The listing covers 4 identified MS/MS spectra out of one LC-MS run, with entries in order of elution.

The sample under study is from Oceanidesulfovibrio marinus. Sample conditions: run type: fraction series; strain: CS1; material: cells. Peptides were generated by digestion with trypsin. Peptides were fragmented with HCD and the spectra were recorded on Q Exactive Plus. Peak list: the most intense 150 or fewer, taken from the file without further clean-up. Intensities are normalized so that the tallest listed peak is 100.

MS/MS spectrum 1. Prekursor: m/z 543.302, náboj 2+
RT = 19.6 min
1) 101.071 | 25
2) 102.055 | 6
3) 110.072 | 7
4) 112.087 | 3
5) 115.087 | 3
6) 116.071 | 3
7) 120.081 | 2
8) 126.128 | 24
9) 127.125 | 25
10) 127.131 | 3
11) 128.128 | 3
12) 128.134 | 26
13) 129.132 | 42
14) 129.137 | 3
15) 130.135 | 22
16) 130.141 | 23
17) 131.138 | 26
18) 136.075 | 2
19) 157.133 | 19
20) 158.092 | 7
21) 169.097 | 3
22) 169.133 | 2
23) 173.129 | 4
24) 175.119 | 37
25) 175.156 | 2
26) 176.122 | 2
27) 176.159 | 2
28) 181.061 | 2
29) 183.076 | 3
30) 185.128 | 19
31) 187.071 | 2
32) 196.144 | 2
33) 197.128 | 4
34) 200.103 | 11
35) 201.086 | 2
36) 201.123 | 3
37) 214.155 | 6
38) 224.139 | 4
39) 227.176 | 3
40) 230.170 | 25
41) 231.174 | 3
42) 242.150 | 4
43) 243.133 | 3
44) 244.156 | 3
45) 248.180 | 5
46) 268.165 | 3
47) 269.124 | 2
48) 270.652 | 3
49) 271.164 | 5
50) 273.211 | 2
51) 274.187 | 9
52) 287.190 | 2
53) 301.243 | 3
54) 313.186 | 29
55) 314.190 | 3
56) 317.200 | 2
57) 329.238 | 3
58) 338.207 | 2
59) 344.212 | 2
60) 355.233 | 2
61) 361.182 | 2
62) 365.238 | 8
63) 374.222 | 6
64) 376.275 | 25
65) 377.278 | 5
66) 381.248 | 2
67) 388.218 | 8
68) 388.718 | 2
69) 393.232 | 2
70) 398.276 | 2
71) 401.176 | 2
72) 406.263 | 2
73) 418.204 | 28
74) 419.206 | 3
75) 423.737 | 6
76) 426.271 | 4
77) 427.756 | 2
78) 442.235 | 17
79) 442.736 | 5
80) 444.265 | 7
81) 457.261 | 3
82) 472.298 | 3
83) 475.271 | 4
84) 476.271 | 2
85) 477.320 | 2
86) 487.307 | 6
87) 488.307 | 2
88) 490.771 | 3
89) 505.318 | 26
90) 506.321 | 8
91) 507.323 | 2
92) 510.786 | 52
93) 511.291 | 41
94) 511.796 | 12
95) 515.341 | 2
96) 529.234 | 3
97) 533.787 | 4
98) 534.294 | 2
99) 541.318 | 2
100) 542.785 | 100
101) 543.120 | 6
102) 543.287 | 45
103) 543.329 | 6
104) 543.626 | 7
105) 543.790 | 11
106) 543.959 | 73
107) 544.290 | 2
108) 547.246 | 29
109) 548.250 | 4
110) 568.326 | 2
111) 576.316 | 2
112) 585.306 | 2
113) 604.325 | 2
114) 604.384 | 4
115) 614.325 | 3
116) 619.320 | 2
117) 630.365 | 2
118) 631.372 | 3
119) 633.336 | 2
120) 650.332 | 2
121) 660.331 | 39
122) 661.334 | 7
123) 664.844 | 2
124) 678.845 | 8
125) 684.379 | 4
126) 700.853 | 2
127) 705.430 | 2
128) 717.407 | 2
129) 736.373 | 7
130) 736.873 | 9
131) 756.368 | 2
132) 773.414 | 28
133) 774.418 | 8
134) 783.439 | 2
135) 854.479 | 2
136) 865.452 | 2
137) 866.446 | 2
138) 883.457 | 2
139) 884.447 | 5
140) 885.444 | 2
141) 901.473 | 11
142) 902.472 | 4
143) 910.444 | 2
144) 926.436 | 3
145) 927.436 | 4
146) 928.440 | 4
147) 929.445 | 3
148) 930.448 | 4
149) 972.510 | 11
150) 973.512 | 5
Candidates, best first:
1. IAQLLEGGER 0.99
Modified residues: none; Theoretical neutral mass: 1084.5877 Da
Explained peaks: 175.119 -> y(1), 361.182 -> y(3), 418.204 -> y(4), 547.246 -> y(5), 660.331 -> y(6), 773.414 -> y(7), 901.473 -> y(8), 972.510 -> y(9), 185.128 -> b(2), 313.186 -> b(3), 426.271 -> b(4), 158.092 -> y(1)-NH3, 401.176 -> y(4)-NH3, 529.234 -> y(5)-H2O, 883.457 -> y(8)-H2O, 884.447 -> y(8)-NH3, 442.235 -> y(8)-H2O^2+, 157.133 -> a(2), 398.276 -> a(4), 187.071 -> int EG, 200.103 -> int AQ, 214.155 -> int QL-CO, 227.176 -> int LL, 242.150 -> int QL, 243.133 -> int LE, 355.233 -> int QLL, 101.071 -> Q immonium, 102.055 -> E immonium, 112.087 -> R-NH3 immonium, 126.128 -> reporter ion, 127.125 -> reporter ion, 127.131 -> reporter ion, 128.128 -> reporter ion, 128.134 -> reporter ion, 129.132 -> reporter ion, 129.137 -> reporter ion, 130.135 -> reporter ion, 130.141 -> reporter ion, 131.138 -> reporter ion, 176.122 -> y(1) 13C, 314.190 -> b(3) 13C, 419.206 -> y(4) 13C, 442.736 -> y(8)-H2O^2+ 13C, 548.250 -> y(5) 13C, 661.334 -> y(6) 13C, 774.418 -> y(7) 13C, 885.444 -> y(8)-NH3 13C, 902.472 -> y(8) 13C, 973.512 -> y(9) 13C

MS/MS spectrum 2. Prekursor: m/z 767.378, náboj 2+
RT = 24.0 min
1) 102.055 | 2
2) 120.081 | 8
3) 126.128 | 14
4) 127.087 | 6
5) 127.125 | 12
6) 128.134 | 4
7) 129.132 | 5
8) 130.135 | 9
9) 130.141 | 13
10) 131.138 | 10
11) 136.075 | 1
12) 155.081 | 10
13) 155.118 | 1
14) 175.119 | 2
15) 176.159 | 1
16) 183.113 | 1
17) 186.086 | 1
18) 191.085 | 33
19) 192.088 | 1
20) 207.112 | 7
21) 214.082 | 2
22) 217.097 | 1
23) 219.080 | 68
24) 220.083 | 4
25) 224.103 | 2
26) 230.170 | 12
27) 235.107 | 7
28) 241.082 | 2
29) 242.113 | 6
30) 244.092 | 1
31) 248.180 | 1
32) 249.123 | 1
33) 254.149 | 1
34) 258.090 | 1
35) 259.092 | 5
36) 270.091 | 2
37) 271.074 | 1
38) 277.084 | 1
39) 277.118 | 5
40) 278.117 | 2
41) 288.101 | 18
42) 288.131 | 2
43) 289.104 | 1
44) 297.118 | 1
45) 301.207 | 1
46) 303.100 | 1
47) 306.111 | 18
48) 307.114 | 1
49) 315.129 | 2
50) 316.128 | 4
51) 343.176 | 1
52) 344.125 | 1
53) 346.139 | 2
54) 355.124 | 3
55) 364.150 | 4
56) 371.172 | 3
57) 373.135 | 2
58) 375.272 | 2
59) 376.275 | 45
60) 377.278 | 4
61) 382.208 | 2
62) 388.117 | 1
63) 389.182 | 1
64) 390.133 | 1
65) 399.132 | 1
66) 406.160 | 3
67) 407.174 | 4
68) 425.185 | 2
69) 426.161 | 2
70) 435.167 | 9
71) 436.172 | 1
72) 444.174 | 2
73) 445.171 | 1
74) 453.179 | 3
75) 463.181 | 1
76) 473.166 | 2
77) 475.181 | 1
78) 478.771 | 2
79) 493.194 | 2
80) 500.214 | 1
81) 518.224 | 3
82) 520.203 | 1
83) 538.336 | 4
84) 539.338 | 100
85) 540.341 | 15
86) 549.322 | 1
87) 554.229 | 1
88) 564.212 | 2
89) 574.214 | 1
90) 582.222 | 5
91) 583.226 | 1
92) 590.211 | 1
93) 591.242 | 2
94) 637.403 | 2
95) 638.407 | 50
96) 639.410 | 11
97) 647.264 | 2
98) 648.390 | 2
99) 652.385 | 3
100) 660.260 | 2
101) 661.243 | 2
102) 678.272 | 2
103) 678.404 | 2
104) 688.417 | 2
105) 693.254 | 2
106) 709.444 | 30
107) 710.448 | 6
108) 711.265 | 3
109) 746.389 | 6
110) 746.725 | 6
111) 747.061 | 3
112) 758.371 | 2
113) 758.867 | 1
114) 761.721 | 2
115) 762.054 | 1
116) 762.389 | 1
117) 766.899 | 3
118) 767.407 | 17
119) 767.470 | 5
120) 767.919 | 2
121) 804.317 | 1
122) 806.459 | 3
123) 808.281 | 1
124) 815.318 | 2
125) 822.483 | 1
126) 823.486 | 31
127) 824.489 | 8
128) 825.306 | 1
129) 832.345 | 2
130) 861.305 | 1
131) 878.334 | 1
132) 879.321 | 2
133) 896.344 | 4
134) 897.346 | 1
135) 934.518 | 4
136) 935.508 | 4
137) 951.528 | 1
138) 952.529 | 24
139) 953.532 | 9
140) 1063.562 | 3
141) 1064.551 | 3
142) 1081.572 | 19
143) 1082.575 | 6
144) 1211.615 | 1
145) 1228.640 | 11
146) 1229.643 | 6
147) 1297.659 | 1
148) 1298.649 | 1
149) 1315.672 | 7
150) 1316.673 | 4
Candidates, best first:
1. M(ox)ASFEENAVYK(tmt) 0.99
Modified residues: oxidation on M1 and a TMT 6/10/11-plex tag on K11; Theoretical neutral mass: 1532.7384 Da
Explained peaks: 376.275 -> y(1), 539.338 -> y(2), 638.407 -> y(3), 709.444 -> y(4), 823.486 -> y(5), 952.529 -> y(6), 1081.572 -> y(7), 1228.640 -> y(8), 1315.672 -> y(9), 219.080 -> b(2), 306.111 -> b(3), 453.179 -> b(4), 582.222 -> b(5), 711.265 -> b(6), 825.306 -> b(7), 896.344 -> b(8), 806.459 -> y(5)-NH3, 934.518 -> y(6)-H2O, 935.508 -> y(6)-NH3, 1063.562 -> y(7)-H2O, 1064.551 -> y(7)-NH3, 1211.615 -> y(8)-NH3, 1297.659 -> y(9)-H2O, 155.081 -> b(2)-CH4SO, 242.113 -> b(3)-CH4SO, 288.101 -> b(3)-H2O, 389.182 -> b(4)-CH4SO, 435.167 -> b(4)-H2O, 518.224 -> b(5)-CH4SO, 564.212 -> b(5)-H2O, 647.264 -> b(6)-CH4SO, 693.254 -> b(6)-H2O, 808.281 -> b(7)-NH3, 832.345 -> b(8)-CH4SO, 878.334 -> b(8)-H2O, 879.321 -> b(8)-NH3, 191.085 -> a(2), 278.117 -> a(3), 425.185 -> a(4), 554.229 -> a(5), 758.371 -> p-H2O^2+, 186.086 -> int NA, 207.112 -> int SF-CO, 217.097 -> int SF-H2O, 235.107 -> int SF, 241.082 -> int EE-H2O, 244.092 -> int EN, 249.123 -> int FE-CO, 259.092 -> int EE, 277.118 -> int FE, 297.118 -> int ENA-H2O, 315.129 -> int ENA, 346.139 -> int SFE-H2O, 355.124 -> int EEN-H2O, 364.150 -> int SFE, 373.135 -> int EEN, 406.160 -> int FEE, 444.174 -> int EENA, 493.194 -> int SFEE, 520.203 -> int FEEN, 102.055 -> E immonium, 120.081 -> F immonium, 136.075 -> Y immonium, 230.170 -> tag ion, 126.128 -> reporter ion, 127.125 -> reporter ion, 128.134 -> reporter ion, 129.132 -> reporter ion, 130.135 -> reporter ion, 130.141 -> reporter ion, 131.138 -> reporter ion, 192.088 -> a(2) 13C, 220.083 -> b(2) 13C, 289.104 -> b(3)-H2O 13C, 307.114 -> b(3) 13C, 377.278 -> y(1) 13C, 436.172 -> b(4)-H2O 13C, 540.341 -> y(2) 13C, 583.226 -> b(5) 13C, 639.410 -> y(3) 13C, 710.448 -> y(4) 13C, 758.867 -> p-H2O^2+ 13C, 824.489 -> y(5) 13C, 897.346 -> b(8) 13C, 953.532 -> y(6) 13C, 1082.575 -> y(7) 13C, 1229.643 -> y(8) 13C, 1316.673 -> y(9) 13C

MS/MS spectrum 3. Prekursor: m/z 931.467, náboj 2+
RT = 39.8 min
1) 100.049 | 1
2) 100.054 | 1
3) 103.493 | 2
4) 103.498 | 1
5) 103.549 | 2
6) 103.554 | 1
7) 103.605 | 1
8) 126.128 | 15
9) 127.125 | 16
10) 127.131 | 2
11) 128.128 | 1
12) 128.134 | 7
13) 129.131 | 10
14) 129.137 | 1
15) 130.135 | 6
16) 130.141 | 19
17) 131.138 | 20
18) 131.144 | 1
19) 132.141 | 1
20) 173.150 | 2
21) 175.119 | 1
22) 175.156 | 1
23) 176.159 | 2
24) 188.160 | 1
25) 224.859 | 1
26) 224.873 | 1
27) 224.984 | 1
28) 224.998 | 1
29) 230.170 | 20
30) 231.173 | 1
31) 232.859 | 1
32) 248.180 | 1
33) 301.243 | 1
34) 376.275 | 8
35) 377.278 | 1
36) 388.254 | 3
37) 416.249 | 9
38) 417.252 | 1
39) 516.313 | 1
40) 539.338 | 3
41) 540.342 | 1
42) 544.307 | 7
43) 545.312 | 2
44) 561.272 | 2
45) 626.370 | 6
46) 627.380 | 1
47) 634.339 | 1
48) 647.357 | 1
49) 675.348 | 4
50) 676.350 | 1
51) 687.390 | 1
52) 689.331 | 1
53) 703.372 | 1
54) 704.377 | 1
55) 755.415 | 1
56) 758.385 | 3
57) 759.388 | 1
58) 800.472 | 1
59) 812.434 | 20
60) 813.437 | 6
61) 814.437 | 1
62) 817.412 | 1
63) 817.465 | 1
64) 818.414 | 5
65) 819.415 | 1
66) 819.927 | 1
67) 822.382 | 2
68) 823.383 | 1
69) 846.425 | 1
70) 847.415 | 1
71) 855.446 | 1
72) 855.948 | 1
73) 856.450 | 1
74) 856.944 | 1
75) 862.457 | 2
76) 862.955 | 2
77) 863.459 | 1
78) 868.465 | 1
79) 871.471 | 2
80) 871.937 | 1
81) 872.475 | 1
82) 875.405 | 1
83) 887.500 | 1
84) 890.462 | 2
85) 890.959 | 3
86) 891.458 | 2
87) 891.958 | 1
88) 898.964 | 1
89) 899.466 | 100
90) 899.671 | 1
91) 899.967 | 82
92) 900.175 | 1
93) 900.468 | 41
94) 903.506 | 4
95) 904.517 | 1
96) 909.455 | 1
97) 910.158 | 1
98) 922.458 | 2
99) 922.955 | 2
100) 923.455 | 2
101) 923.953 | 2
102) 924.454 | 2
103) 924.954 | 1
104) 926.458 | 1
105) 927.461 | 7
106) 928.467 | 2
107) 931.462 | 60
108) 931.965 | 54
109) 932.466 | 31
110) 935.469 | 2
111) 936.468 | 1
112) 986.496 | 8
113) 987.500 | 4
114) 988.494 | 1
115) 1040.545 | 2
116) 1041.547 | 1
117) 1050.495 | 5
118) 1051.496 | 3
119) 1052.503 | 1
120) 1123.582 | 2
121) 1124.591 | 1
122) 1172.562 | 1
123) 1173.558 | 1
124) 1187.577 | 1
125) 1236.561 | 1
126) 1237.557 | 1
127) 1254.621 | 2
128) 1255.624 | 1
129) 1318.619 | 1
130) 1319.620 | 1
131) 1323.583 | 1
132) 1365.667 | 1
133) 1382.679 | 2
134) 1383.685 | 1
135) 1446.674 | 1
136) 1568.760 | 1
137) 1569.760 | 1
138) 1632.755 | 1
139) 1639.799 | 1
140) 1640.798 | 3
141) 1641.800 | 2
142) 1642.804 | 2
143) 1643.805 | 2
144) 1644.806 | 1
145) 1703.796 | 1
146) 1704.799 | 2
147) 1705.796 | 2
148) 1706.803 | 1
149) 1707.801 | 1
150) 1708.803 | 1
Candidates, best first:
1. (tmt)-WQMM(ox)IN(deam)GESYK(tmt) 0.98
Modified residues: a TMT 6/10/11-plex tag on the N-terminus, oxidation on M4, deamidation on N6 and a TMT 6/10/11-plex tag on K11; Theoretical neutral mass: 1860.9156 Da
Explained peaks: 376.275 -> y(1), 539.338 -> y(2), 626.370 -> y(3), 755.415 -> y(4), 812.434 -> y(5), 927.461 -> y(6), 1040.545 -> y(7), 1187.577 -> y(8), 1318.619 -> y(9), 1446.674 -> y(10), 416.249 -> b(1), 544.307 -> b(2), 675.348 -> b(3), 822.382 -> b(4), 935.469 -> b(5), 1050.495 -> b(6), 1236.561 -> b(8), 1323.583 -> b(9), 909.455 -> y(6)-H2O, 1123.582 -> y(8)-CH4SO, 1254.621 -> y(9)-CH4SO, 1382.679 -> y(10)-CH4SO, 758.385 -> b(4)-CH4SO, 871.471 -> b(5)-CH4SO, 986.496 -> b(6)-CH4SO, 1172.562 -> b(8)-CH4SO, 388.254 -> a(1), 516.313 -> a(2), 647.357 -> a(3), 899.466 -> p-CH4SO^2+, 922.458 -> p-H2O^2+, 931.462 -> p^2+, 230.170 -> tag ion, 126.128 -> reporter ion, 127.125 -> reporter ion, 127.131 -> reporter ion, 128.128 -> reporter ion, 128.134 -> reporter ion, 129.131 -> reporter ion, 129.137 -> reporter ion, 130.135 -> reporter ion, 130.141 -> reporter ion, 131.138 -> reporter ion, 131.144 -> reporter ion, 132.141 -> reporter ion 13C, 231.173 -> tag ion 13C, 377.278 -> y(1) 13C, 417.252 -> b(1) 13C, 540.342 -> y(2) 13C, 545.312 -> b(2) 13C, 676.350 -> b(3) 13C, 759.388 -> b(4)-CH4SO 13C, 813.437 -> y(5) 13C, 814.437 -> y(5) 13C2, 823.383 -> b(4) 13C, 872.475 -> b(5)-CH4SO 13C, 899.967 -> p-CH4SO^2+ 13C, 900.468 -> p-CH4SO^2+ 13C2, 922.955 -> p-H2O^2+ 13C, 923.455 -> p-H2O^2+ 13C2, 923.953 -> p-H2O^2+ 13C3, 928.467 -> y(6) 13C, 931.965 -> p^2+ 13C, 932.466 -> p^2+ 13C2, 936.468 -> b(5) 13C, 987.500 -> b(6)-CH4SO 13C, 1041.547 -> y(7) 13C, 1051.496 -> b(6) 13C, 1052.503 -> b(6) 13C2, 1124.591 -> y(8)-CH4SO 13C, 1173.558 -> b(8)-CH4SO 13C, 1237.557 -> b(8) 13C, 1255.624 -> y(9)-CH4SO 13C, 1319.620 -> y(9) 13C, 1383.685 -> y(10)-CH4SO 13C

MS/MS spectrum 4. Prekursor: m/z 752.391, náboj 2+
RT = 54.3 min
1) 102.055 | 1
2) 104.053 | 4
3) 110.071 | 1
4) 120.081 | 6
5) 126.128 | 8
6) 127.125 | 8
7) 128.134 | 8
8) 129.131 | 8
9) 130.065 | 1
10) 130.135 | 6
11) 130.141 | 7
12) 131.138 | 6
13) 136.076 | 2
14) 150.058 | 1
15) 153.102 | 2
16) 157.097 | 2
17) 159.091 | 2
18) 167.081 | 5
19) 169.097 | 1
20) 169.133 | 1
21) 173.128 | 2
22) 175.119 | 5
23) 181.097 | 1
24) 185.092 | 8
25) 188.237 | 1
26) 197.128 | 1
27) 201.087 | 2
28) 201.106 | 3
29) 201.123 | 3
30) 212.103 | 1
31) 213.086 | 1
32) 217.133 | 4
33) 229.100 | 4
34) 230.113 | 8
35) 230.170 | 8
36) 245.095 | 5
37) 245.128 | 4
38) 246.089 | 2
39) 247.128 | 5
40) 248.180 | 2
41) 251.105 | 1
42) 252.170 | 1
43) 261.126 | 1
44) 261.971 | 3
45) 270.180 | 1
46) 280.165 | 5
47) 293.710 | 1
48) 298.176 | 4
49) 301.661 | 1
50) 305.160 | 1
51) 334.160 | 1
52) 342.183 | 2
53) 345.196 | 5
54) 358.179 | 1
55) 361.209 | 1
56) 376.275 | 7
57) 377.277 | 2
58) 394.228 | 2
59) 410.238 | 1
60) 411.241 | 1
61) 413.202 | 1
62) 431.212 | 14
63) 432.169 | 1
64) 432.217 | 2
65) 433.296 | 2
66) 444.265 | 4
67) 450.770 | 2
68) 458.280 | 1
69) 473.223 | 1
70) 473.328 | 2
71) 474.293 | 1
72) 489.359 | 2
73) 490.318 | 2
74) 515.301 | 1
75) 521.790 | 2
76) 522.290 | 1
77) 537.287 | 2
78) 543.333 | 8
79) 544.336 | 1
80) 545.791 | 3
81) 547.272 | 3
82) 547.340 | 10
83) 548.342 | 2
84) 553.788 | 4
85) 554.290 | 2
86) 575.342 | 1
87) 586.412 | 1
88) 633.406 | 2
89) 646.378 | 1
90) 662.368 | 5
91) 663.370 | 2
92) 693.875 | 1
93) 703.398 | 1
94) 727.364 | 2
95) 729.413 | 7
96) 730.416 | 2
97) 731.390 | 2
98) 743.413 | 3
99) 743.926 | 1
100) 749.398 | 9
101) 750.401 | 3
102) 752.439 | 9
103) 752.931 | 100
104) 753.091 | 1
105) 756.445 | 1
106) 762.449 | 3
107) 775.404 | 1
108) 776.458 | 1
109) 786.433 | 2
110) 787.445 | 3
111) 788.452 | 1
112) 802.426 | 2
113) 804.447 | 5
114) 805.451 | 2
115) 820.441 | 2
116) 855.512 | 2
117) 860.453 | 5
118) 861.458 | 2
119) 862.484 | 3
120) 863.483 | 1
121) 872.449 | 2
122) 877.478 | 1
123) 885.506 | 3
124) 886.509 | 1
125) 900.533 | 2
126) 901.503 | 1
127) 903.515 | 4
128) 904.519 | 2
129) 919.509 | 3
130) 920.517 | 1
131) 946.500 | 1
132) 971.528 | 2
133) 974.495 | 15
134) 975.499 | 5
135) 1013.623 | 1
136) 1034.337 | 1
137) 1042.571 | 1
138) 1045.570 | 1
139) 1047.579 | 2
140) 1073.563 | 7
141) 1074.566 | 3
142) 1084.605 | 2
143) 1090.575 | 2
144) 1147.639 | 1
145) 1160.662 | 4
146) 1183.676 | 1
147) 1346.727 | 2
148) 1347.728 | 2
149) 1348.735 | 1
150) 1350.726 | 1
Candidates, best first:
1. (tmt)-DVVWMNVPSID 0.99
Modified residues: a TMT 6/10/11-plex tag on the N-terminus; Theoretical neutral mass: 1502.7642 Da; Cleavage: one end was not made by the enzyme
Explained peaks: 247.128 -> y(2), 334.160 -> y(3), 431.212 -> y(4), 345.196 -> b(1), 444.265 -> b(2), 543.333 -> b(3), 729.413 -> b(4), 860.453 -> b(5), 974.495 -> b(6), 1073.563 -> b(7), 413.202 -> y(4)-H2O, 946.500 -> a(6), 1045.570 -> a(7), 280.165 -> int PSI-H2O, 298.176 -> int PSI, 432.169 -> int WMN, 104.053 -> M immonium, 159.091 -> W immonium, 230.170 -> tag ion, 126.128 -> reporter ion, 127.125 -> reporter ion, 128.134 -> reporter ion, 129.131 -> reporter ion, 130.135 -> reporter ion, 130.141 -> reporter ion, 131.138 -> reporter ion, 432.217 -> y(4) 13C, 544.336 -> b(3) 13C, 730.416 -> b(4) 13C, 861.458 -> b(5) 13C, 975.499 -> b(6) 13C, 1074.566 -> b(7) 13C